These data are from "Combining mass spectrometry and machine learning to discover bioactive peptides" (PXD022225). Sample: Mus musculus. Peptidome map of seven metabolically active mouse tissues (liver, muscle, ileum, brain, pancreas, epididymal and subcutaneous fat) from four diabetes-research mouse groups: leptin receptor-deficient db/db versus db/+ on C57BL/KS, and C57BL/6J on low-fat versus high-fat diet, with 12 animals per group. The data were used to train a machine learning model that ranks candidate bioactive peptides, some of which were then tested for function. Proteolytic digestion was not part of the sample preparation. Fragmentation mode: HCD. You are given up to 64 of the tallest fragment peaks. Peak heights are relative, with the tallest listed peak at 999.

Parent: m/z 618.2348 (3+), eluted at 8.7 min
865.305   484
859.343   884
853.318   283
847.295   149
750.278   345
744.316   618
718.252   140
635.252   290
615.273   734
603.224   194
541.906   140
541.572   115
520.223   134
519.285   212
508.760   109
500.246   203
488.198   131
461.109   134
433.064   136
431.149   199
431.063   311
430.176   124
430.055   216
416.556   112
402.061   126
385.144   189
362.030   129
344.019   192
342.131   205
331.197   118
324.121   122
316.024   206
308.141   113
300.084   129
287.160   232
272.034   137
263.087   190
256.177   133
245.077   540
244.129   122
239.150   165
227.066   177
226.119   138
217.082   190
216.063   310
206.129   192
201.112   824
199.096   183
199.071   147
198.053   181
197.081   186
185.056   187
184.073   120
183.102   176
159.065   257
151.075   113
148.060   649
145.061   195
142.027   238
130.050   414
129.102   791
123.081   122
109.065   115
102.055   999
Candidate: VREDDEDEDDDKEDE, 0.99
Modifications: none
Formula: C70H105N19O40
Theoretical neutral mass: 1851.6766 Da
Precursor mass error: +3.2 ppm
Source protein: Testican-1 (Spock1, Q62288)
Location: 423-437
Protein's organism: Mus musculus
Observed mass: 1851.683 Da
What each peak is: imm. E = 102.055, y1-H2O+ = 130.050, y1+ = 148.060, b2-NH3+ = 239.150, y2-H2O+ = 245.077, b2+ = 256.177, y2+ = 263.087, b5++ = 308.141, b7++ = 430.176, internal DDKE = 488.198, b4+ = 500.246, y4+ = 520.223, b5+ = 615.273, y5+ = 635.252, b6+ = 744.316, y6+ = 750.278, y7-H2O+ = 847.295, b14++ = 853.318, b7+ = 859.343, y7+ = 865.305